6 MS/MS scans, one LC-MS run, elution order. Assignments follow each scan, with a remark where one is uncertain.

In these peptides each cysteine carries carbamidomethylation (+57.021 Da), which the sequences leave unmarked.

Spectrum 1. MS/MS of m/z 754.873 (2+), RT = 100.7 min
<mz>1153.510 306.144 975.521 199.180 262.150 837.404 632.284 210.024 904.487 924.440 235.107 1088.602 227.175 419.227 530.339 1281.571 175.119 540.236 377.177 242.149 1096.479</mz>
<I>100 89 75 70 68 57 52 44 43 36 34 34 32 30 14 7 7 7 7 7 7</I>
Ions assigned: 1153.510 is y11, 199.180 is a2, 262.150 is y2, 837.404 is y7, 632.284 is y12-H2O++, 924.440 is y8, 227.175 is b2, 1281.571 is y12, 175.119 is y1, 540.236 is y4, 377.177 is y3, 242.149 is internal LQ, 1096.479 is y10
Candidate: ILQGGDSPSLYDSR with an M+1 precursor 0.90
Chemical formula: C64H102N18O24
Calculated mass: 1506.7314 Da
Bonds covered: 9 of 13
Measured neutral mass: 1507.731 Da (M+1 peak)
Stretches of unproven order: G5-D6, P8-L10
Probably co-isolated: AYALLATSADKGAVR (2+), giving 235.107 is b2, 306.144 is b3, 419.227 is b4, 530.339 is y5, 904.487 is y9, 975.521 is y10, 1088.602 is y11

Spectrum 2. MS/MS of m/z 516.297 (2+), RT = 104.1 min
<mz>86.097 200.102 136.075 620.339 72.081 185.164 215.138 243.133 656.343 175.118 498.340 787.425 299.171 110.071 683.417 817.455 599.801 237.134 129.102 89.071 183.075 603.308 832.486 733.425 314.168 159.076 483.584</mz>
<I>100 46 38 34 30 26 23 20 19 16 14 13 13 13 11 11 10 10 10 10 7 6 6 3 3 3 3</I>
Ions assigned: 86.097 is Imm-L/I, 200.102 is b2, 620.339 is y5, 72.081 is Imm-V, 299.171 is b3, 129.102 is y1-H2O, 183.075 is b2-NH3, 603.308 is y5-NH3, 832.486 is y7, 733.425 is y6
Candidate: AQVIPFTQK 0.75
Measured neutral mass: 1030.579 Da

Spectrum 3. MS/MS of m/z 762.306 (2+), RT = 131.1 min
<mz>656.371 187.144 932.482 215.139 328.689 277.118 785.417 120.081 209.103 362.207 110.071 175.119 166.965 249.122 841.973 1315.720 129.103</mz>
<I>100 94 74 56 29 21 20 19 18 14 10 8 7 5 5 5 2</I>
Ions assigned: none
Candidate: no peptide assigned
Measured neutral mass: 1522.597 Da

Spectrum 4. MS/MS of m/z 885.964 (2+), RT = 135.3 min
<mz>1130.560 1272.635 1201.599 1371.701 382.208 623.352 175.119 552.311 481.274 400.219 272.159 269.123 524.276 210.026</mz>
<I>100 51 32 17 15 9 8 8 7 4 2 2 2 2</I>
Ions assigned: 1130.560 is y10, 1272.635 is y12, 1201.599 is y11, 1371.701 is y13, 382.208 is b5-H2O, 623.352 is b8-H2O, 175.119 is y1, 552.311 is b7-H2O, 481.274 is b6-H2O, 400.219 is b5, 272.159 is internal GTL, 269.123 is b4-H2O
Candidate: GAGTLVAAPSGQLALCER 0.90
Chemical formula: C74H127N23O25S
Calculated mass: 1769.9094 Da
Bonds covered: 5 of 17
Protein: ADP-dependent (S)-NAD(P)H-hydrate dehydratase (nnrD, Q88DC8)
Position in protein: 195-212
Measured neutral mass: 1769.913 Da
Stretches of unproven order: G1-L5, P9-E17

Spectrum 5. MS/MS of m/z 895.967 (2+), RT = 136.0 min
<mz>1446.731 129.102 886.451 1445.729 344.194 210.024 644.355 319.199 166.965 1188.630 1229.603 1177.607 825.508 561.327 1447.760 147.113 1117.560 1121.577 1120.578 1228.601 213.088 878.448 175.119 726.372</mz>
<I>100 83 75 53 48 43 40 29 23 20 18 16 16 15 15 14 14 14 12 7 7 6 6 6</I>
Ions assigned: none
Candidate: not identified
Measured neutral mass: 1789.919 Da

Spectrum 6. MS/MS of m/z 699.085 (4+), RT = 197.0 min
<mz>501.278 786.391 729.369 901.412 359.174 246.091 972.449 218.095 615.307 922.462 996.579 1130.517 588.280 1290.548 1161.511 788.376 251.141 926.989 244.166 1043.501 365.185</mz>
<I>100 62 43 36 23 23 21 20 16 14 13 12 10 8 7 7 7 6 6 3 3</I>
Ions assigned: none
Candidate: no reliable match
Measured neutral mass: 2792.311 Da

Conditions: The sample derives from Pseudomonas putida KT2440. Experimental condition: strain: PaW85 (KT2440 isogenic); material: whole cells; genotype: truA deletion; medium: M9 glucose + casamino acids; time: mid-log phase. Peptides were produced with trypsin as the protease. Instrument of acquisition: LTQ Orbitrap XL.